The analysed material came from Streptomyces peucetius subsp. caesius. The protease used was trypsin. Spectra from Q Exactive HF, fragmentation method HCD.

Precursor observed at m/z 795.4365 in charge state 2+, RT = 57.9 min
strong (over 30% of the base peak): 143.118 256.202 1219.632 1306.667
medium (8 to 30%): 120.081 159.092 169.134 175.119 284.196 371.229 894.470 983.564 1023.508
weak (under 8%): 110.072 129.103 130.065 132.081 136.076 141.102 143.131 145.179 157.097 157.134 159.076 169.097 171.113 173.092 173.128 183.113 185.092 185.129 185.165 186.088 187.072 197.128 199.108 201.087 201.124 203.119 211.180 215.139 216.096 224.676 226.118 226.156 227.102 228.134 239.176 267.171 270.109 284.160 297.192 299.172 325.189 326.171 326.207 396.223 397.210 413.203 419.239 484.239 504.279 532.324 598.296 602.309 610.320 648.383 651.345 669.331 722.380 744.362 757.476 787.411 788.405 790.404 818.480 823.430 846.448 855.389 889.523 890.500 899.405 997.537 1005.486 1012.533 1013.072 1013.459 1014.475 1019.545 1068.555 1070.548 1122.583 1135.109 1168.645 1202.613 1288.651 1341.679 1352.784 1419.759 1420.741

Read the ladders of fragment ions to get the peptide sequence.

Since the precursor at m/z 795.4365 has charge 2+, its neutral mass is 1588.858 Da.

y series, C-terminal end first, starting from the mass of water plus a proton (19.018):
y1 175.119: +156.101 = R
y? 504.279: +329.160 = a stretch that the mass alone does not identify
y? 651.345: +147.066 = F
y? 722.380: +71.035 = A
y? 823.430: +101.050 = T
y? 894.470: +71.040 = A
y? 1023.508: +129.038 = E
y? 1122.583: +99.075 = V
y? 1219.632: +97.049 = P
y? 1306.667: +87.035 = S
y? 1419.759: +113.092 = L/I
Spacing between the final y ion and MH+: 170.11 = L/I with the terminal +57.02

The b-ion series, read from the N-terminus, with a start of 1.007 (one proton):
b1 171.113: +170.106 = L/I with the terminal +57.02
b2 284.196: +113.083 = L/I
b3 371.229: +87.033 = S

Sequence with mass gaps: [+57.0215]-LLSPVEATAF(329.160 Da)R. L = Leu or Ile.

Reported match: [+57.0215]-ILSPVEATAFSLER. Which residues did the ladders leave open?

SLE accounts for the 329.160 gap (calc. 329.159).
Peptide mass: 1588.846 Da (calculated).

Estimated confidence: 85%
Matched peaks:
  175.119 y1
  504.279 y4
  651.345 y5
  722.380 y6
  823.430 y7
  894.470 y8
  1023.508 y9
  1122.583 y10
  1219.632 y11
  610.320 y11^2
  1306.667 y12
  1419.759 y13
  171.113 b1
  284.196 b2
  371.229 b3
  1202.613 y11-NH3
  1288.651 y12-H2O
  143.118 a1
  256.202 a2
  157.097 internal SP-CO
  169.134 internal PV-CO
  173.092 internal AT
  173.128 internal LS-CO
  183.113 internal LS-H2O
  185.092 internal SP
  197.128 internal PV
  201.087 internal EA
  201.124 internal LS
  284.160 internal SPV
  326.171 internal PVE
  397.210 internal PVEA
  413.203 internal SPVE
  120.081 imm(F)